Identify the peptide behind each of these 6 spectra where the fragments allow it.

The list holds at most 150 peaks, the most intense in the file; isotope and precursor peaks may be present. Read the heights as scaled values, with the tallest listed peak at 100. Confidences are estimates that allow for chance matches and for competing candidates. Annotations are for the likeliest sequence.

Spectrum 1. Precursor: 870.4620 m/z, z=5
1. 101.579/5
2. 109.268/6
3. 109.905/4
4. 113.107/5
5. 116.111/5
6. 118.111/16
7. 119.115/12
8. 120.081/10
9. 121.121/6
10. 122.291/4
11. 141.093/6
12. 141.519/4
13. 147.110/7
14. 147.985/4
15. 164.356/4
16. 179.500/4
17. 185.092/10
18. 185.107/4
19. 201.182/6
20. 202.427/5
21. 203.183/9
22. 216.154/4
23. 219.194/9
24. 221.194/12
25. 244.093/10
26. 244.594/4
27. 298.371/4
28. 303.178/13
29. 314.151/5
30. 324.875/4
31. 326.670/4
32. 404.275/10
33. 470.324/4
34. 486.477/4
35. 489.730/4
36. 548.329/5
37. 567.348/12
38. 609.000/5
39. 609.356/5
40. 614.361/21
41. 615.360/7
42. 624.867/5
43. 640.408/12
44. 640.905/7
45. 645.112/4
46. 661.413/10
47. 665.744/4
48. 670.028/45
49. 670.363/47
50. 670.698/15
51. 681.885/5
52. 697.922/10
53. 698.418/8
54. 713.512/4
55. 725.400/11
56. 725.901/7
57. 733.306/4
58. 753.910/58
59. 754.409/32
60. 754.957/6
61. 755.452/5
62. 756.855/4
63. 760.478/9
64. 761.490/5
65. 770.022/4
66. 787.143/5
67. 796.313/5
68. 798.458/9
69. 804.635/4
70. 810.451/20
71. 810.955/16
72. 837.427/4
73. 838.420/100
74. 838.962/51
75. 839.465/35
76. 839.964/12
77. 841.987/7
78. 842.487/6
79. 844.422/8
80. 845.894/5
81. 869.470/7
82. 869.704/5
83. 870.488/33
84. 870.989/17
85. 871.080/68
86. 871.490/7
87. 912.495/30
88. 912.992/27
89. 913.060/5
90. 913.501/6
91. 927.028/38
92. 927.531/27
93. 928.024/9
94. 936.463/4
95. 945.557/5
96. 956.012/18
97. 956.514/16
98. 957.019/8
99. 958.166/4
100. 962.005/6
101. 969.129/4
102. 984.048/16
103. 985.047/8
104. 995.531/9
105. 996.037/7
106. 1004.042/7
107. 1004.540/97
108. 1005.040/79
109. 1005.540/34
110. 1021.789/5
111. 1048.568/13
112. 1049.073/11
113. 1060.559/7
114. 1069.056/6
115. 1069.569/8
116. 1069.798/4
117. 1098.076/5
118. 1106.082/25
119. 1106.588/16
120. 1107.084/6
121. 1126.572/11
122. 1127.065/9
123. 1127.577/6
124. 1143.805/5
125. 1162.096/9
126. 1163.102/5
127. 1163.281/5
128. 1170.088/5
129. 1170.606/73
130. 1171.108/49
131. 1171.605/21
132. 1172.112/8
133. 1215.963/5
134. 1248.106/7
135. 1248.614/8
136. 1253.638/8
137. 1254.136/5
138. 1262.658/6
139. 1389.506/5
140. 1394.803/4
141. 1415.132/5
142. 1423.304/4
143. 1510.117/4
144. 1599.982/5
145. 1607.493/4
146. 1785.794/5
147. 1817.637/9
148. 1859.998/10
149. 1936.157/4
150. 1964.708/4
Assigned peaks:
y3 303.178
y6 614.361
y8^2 567.348
y9^2 624.867
y10^2 681.885
y11^2 725.400
y12^2 753.910
y13^2 810.451
y14^2 838.962
y15^2 912.495
y16^2 956.012
y17^2 1004.540
y17^3 670.028
y18^2 1069.056
y19^2 1126.572
y21^2 1248.106
b1 404.275
b3 548.329
b4 661.413
b5 760.478
b7^2 640.408
b8^2 697.922
b9^2 754.957
b10^2 798.458
b11^2 841.987
b13^2 927.028
b14^2 984.048
b15^2 1048.568
b16^2 1106.082
b17^2 1170.606
b19^2 1262.658
y17-H2O^2 995.531
y18-NH3^2 1060.559
b17-NH3^2 1162.096
b19-H2O^2 1253.638
internal PS 185.092
internal NE 244.093
reporter 113.107
reporter 116.111
reporter 118.111
reporter 119.115
reporter 121.121
y6 isotope 615.360
b7^2 isotope 640.905
y17^3 isotope 670.363
y17^3 2nd isotope 670.698
b8^2 isotope 698.418
y11^2 isotope 725.901
y12^2 isotope 754.409
b9^2 isotope 755.452
b5 isotope 761.490
y13^2 isotope 810.955
y14^2 isotope 839.465
y14^2 2nd isotope 839.964
b11^2 isotope 842.487
y15^2 isotope 912.992
y15^2 2nd isotope 913.501
b13^2 isotope 927.531
b13^2 2nd isotope 928.024
y16^2 isotope 956.514
y16^2 2nd isotope 957.019
y17-H2O^2 isotope 996.037
y17^2 isotope 1005.040
y17^2 2nd isotope 1005.540
b15^2 isotope 1049.073
y18^2 isotope 1069.569
b16^2 isotope 1106.588
b16^2 2nd isotope 1107.084
y19^2 isotope 1127.065
y19^2 2nd isotope 1127.577
b17^2 isotope 1171.108
b17^2 2nd isotope 1171.605
b17^2 3rd isotope 1172.112
y21^2 isotope 1248.614
b19-H2O^2 isotope 1254.136
Possible sequences:
- [+304.2054]-VGSIVSK[+304.2054]DNSSGINEDEPSFGLGSNDSK[+304.2054]PTIAGR selected as M+1 (0.99)
Elemental formula: C164[13C]21H304N51[15N]3O65 | Neutral mass: 4347.274 Da (M+1 peak)

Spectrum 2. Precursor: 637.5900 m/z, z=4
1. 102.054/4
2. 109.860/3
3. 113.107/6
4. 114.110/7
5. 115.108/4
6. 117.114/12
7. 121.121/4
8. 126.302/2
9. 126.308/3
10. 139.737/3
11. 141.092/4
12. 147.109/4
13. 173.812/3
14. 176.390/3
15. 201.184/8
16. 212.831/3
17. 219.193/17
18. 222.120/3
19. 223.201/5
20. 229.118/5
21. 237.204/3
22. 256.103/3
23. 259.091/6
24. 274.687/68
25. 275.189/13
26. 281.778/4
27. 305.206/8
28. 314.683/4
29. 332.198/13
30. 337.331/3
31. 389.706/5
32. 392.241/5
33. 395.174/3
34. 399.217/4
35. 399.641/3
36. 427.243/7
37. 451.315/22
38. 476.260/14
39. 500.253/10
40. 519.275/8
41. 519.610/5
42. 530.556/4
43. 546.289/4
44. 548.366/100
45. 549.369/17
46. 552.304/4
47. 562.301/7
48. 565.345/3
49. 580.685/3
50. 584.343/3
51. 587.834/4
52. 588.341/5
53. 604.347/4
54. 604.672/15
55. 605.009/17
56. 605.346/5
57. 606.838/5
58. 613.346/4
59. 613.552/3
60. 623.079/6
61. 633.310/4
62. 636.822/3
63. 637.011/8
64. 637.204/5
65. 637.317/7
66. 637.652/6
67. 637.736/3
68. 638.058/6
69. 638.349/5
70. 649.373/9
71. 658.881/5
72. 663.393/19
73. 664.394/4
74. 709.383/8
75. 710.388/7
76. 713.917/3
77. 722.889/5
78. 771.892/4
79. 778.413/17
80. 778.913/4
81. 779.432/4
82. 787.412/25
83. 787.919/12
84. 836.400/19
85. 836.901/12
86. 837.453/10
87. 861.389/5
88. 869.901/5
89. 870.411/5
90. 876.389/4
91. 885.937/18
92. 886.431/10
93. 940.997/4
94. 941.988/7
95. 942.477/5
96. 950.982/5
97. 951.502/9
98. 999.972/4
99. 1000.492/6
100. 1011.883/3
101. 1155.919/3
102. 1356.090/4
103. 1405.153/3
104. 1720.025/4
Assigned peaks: nothing assigned
Possible sequences: unidentified
Neutral mass: 2546.331 Da

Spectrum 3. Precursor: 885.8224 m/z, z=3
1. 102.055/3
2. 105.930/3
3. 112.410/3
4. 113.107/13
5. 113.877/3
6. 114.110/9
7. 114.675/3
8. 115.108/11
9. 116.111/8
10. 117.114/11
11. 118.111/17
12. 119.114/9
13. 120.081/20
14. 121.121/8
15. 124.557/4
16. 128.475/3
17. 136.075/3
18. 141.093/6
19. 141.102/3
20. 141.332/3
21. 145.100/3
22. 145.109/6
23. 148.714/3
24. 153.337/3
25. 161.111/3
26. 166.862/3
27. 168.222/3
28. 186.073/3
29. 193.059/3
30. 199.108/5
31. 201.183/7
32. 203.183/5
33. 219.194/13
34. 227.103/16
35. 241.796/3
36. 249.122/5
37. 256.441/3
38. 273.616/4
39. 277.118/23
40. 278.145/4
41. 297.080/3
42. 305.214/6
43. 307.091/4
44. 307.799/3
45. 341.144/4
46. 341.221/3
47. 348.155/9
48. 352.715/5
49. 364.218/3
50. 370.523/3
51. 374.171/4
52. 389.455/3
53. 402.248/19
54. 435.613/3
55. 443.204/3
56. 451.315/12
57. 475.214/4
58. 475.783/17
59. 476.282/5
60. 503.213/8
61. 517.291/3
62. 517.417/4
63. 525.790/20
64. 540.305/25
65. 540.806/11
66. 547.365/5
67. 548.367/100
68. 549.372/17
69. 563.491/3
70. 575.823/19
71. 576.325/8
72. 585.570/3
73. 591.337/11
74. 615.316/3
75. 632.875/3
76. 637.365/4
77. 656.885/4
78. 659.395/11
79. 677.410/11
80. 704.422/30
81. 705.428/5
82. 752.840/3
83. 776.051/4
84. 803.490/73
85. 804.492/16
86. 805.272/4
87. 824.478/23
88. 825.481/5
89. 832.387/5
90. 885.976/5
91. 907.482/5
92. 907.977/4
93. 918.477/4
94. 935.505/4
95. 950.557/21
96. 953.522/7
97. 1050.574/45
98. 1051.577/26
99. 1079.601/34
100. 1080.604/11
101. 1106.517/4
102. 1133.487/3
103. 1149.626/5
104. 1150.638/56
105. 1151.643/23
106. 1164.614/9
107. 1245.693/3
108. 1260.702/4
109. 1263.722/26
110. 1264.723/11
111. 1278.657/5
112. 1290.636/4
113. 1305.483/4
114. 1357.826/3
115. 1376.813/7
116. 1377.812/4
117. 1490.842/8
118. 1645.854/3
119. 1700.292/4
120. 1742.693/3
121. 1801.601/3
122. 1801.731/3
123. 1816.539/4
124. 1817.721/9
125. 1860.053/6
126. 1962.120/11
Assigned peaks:
y1 451.315
y2 548.367
y3 677.410
y4 824.478
y5 953.522
y6 1050.574
y6^2 525.790
y7 1164.614
y8 1278.657
b3 591.337
b4 704.422
b5 803.490
b6 950.557
b7 1079.601
b8 1150.638
b9 1263.722
b10 1376.813
b11 1490.842
y3-H2O 659.395
y5-H2O 935.505
internal PE-CO 199.108
internal PE 227.103
internal FE-CO 249.122
internal FE 277.118
internal NPE 341.144
internal QLV 341.221
internal FEA 348.155
internal PEF 374.171
internal PEFE 503.213
immonium E 102.055
intact tag 305.214
reporter 113.107
reporter 114.110
reporter 115.108
reporter 116.111
reporter 117.114
reporter 118.111
reporter 119.114
reporter 121.121
y2 isotope 549.372
b4 isotope 705.428
b5 isotope 804.492
y4 isotope 825.481
y6 isotope 1051.577
b7 isotope 1080.604
b8 isotope 1151.643
b9 isotope 1264.723
b10 isotope 1377.812
Possible sequences:
- [+304.2054]-TGQLVFEALLNNPEFEPK[+304.2054] selected as M+1 (0.99)
Elemental formula: C108[13C]14H192N28[15N]2O35 | Neutral mass: 2654.445 Da (M+1 peak)

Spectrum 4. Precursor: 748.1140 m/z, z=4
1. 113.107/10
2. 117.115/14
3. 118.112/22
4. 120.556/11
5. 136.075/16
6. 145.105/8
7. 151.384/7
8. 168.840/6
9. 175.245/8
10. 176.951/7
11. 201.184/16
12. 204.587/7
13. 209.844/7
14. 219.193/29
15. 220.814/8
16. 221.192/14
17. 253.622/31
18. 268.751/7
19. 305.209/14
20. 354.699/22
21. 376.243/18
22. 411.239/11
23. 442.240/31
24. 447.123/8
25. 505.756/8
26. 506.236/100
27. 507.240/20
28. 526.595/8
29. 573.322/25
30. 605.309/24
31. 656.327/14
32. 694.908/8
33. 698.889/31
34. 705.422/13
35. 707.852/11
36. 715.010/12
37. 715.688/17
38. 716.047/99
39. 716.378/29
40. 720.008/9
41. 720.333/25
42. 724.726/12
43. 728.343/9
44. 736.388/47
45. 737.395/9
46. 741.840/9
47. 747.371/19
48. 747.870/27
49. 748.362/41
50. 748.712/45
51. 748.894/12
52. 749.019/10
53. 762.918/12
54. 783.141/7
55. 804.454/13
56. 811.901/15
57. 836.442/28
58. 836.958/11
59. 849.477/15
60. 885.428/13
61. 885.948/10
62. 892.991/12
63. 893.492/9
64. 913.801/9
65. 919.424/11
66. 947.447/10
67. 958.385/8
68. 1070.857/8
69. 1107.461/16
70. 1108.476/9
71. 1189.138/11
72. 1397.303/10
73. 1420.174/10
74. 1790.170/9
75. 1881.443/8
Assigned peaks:
y4 506.236
y4^2 253.622
y5 605.309
y6 720.333
y10 1107.461
b1 376.243
b5 947.447
b8^2 811.901
b9^2 885.428
y4-CH4SO 442.240
y6-CH4SO 656.327
b3-H3PO4 573.322
b4-H3PO4 736.388
b5-H3PO4 849.477
b7-H3PO4^2 705.422
b8-H3PO4^2 762.918
b9-H3PO4^2 836.442
b10-H3PO4^2 892.991
immonium Y 136.075
intact tag 305.209
reporter 113.107
reporter 117.115
reporter 118.112
y4 isotope 507.240
b4-H3PO4 isotope 737.395
b9-H3PO4^2 isotope 836.958
b10-H3PO4^2 isotope 893.492
y10 isotope 1108.476
Possible sequences:
- [+304.2054]-AQS[+79.9663]YIQK[+304.2054]DM[+15.9949]IGSNEDVPM[+15.9949]SR (0.95)
- [+304.2054]-AQS[+79.9663]YIQK[+304.2054]DM[+15.9949]IGSNEDVP[+15.9949]MSR (0.05)
Localization is not certain.
Elemental formula: C108[13C]14H202N33[15N]2O45PS2 | Precursor mass error: +2.9 ppm | Neutral mass: 2988.427 Da

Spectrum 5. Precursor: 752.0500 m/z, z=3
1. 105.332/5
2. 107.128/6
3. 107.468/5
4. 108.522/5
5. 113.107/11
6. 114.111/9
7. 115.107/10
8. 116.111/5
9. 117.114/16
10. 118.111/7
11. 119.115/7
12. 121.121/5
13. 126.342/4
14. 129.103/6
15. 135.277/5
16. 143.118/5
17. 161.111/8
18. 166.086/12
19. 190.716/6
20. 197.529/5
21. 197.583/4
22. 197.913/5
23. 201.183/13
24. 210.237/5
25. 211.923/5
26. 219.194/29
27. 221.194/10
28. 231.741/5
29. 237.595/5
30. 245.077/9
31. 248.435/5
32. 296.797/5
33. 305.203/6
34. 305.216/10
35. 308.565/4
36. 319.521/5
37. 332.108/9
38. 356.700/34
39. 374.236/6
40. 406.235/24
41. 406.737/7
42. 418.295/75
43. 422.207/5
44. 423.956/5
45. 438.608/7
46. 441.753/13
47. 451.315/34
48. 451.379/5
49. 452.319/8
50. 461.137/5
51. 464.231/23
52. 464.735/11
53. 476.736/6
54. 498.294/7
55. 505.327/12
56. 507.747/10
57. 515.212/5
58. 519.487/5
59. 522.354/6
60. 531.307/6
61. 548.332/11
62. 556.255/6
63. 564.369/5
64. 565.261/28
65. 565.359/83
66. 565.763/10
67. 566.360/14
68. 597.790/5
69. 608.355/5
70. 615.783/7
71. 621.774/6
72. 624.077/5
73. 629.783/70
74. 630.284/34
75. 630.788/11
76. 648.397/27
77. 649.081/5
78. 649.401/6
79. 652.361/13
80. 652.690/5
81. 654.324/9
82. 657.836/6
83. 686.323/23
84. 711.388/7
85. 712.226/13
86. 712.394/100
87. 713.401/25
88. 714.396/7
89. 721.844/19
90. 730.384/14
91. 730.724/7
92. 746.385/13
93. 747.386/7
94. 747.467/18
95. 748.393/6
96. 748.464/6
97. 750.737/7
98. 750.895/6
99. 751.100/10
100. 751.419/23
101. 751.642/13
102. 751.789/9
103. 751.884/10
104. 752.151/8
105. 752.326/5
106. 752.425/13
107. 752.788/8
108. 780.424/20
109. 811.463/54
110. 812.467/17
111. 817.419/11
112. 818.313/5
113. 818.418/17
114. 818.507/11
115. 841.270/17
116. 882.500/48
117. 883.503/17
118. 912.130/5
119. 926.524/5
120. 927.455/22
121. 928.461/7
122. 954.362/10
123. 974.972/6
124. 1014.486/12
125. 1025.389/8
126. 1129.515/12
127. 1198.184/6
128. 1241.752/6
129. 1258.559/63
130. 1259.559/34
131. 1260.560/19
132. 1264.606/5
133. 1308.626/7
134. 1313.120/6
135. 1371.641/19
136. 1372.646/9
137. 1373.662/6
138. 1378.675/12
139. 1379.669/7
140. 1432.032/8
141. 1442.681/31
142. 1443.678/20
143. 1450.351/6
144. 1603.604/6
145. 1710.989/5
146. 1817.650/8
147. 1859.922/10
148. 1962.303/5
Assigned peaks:
y1 451.315
y2 565.359
y3 712.394
y3^2 356.700
y4 811.463
y4^2 406.235
y5 882.500
y5^2 441.753
y6^2 498.294
b1 418.295
b2 505.327
b3 652.361
b4 780.424
b5 927.455
b6 1014.486
b7 1129.515
b8 1258.559
b9 1371.641
b10 1442.681
y2-NH3 548.332
y3-CH4SO 648.397
y4-CH4SO 747.467
y4-CH4SO^2 374.236
y5-CH4SO 818.507
b10-CH4SO 1378.675
a4 752.425
parent-CH4SO^3 730.384
internal DE 245.077
internal SDE 332.108
intact tag 305.216
reporter 113.107
reporter 114.111
reporter 115.107
reporter 116.111
reporter 117.114
reporter 118.111
reporter 119.115
reporter 121.121
y4^2 isotope 406.737
y1 isotope 452.319
y2 isotope 566.360
y3-CH4SO isotope 649.401
y3 isotope 713.401
y3 2nd isotope 714.396
parent-CH4SO^3 isotope 730.724
y4-CH4SO isotope 748.464
y4 isotope 812.467
y5 isotope 883.503
b5 isotope 928.461
b8 isotope 1259.559
b8 2nd isotope 1260.560
b9 isotope 1372.646
b9 2nd isotope 1373.662
b10-CH4SO isotope 1379.669
b10 isotope 1443.678
Possible sequences:
- [+304.2054]-ISM[+15.9949]QM[+15.9949]SDELAVM[+15.9949]NK[+304.2054] selected as M+1 (0.99)
Elemental formula: C79[13C]14H161N23[15N]2O32S3 | Neutral mass: 2253.128 Da (M+1 peak)

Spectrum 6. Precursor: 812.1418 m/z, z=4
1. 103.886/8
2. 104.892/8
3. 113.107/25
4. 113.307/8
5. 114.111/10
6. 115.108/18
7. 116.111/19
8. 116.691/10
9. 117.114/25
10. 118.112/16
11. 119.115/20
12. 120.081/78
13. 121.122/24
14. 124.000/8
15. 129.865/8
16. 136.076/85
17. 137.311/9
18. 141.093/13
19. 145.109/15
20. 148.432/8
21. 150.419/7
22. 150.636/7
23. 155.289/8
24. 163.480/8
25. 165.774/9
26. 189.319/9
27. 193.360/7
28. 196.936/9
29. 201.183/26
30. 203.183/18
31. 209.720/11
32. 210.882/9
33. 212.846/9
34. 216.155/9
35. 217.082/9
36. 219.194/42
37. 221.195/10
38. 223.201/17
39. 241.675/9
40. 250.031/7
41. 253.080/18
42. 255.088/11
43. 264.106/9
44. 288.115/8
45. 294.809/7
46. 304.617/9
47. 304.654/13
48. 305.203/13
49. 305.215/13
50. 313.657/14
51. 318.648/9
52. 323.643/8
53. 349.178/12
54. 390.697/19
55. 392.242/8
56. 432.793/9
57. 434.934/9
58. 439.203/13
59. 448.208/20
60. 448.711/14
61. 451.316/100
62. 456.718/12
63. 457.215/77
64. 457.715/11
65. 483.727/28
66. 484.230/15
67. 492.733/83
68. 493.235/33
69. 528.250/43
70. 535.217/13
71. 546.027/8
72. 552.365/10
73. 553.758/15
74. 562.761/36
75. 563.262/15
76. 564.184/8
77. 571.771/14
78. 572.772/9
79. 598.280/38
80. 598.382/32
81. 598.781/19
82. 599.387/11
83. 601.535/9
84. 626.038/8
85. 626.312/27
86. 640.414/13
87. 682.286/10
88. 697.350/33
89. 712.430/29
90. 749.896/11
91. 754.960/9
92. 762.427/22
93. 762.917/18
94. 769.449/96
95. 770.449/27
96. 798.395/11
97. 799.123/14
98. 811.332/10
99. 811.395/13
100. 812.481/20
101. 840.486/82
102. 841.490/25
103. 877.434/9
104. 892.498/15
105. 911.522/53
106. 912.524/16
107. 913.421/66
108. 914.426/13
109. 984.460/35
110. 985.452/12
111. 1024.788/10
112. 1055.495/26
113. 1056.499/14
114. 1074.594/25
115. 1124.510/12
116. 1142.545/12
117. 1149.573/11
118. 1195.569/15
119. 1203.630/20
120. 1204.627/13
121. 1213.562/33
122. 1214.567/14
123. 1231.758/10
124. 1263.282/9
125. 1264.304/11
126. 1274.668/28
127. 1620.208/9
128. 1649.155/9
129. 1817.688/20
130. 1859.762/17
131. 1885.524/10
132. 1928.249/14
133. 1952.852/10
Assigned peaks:
y1 451.316
y2 598.382
y3 712.430
y4 769.449
y5 840.486
y6 911.522
y7 1074.594
y8 1203.630
y9 1274.668
b1 392.242
b3 626.312
b4 697.350
b5 798.395
b6 913.421
b7 984.460
b8 1055.495
b10 1213.562
b9-H2O 1124.510
b10-CH4SO 1149.573
b10-H2O 1195.569
b16-H2O 1952.852
internal TD 217.082
internal ATD 288.115
immonium Y 136.076
intact tag 305.215
reporter 113.107
reporter 114.111
reporter 115.108
reporter 116.111
reporter 117.114
reporter 118.112
reporter 119.115
reporter 121.122
y2 isotope 599.387
y4 isotope 770.449
y5 isotope 841.490
y6 isotope 912.524
b6 isotope 914.426
b7 isotope 985.452
b8 isotope 1056.499
y8 isotope 1204.627
b10 isotope 1214.567
Possible sequences:
- [+304.2054]-SSM[+15.9949]ATDAASAFFSM[+15.9949]TQAEYAAGNFK[+304.2054] selected as M+1 (0.98)
Elemental formula: C127[13C]14H214N34[15N]2O47S2 | Neutral mass: 3244.538 Da (M+1 peak)

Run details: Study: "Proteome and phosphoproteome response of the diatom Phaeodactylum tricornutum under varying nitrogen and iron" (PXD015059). Taxonomy: Phaeodactylum tricornutum. The diatom Phaeodactylum tricornutum was grown under varying iron levels over a diel cycle, or under short-term nitrogen changes with different nitrogen sources. The proteome and phosphoproteome were profiled with iTRAQ labelling to find phosphorylation changes tied to nutrient status. Mass spectrometer: LTQ Orbitrap Velos.